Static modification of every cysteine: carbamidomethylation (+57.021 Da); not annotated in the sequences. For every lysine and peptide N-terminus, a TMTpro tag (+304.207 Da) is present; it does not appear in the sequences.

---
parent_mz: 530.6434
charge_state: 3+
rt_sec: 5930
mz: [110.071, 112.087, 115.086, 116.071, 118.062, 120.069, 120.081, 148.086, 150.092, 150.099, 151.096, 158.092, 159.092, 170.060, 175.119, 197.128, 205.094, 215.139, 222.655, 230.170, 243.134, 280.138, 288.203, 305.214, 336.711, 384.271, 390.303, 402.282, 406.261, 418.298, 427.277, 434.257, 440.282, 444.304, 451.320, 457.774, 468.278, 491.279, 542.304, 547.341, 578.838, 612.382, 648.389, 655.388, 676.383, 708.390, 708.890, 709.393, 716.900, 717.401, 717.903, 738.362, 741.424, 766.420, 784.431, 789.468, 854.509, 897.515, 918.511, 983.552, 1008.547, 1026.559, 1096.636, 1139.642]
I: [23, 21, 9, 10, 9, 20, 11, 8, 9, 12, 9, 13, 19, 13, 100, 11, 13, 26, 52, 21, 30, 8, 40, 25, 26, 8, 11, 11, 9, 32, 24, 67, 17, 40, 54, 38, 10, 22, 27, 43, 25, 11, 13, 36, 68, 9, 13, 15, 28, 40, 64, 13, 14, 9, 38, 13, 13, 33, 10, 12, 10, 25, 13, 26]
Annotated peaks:
y1 +R	175.119
y2 +L	288.203
y3 +R	444.304
y3^2+	222.655
y5^2+ +LD	336.711
y7^2+ +LE	457.774
y9^2+ +LE	578.838
b1 +E	434.257
b2 +L	547.341
b3 +E	676.383
b4 +L	789.468
b5 +E	918.511
y1-NH3	158.092
y3-NH3	427.277
y4-NH3	542.304
y5-NH3	655.388
y6-NH3	784.431
y7-NH3	897.515
y8-NH3	1026.559
y9-NH3	1139.642
a1	406.261
a3	648.389
internal LE-CO	215.139
internal LE	243.134
Imm-R-NH3	112.087
intact tag	305.214
First choice: ELELELDRLR [99%]
Modified residues: only the fixed ones; Calculated monoisotopic mass: 1588.9109 Da; Precursor error: -1.6 ppm; Protein's organism: Homo sapiens; Observed mass: 1588.908 Da; Residues whose order the peaks leave open: L6-D7

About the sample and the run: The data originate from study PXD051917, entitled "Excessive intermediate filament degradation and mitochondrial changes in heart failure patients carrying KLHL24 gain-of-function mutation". The sample was sourced from Homo sapiens. Digestion enzyme: trypsin. Which instrument and fragmentation? Orbitrap Exploris 480 and HCD.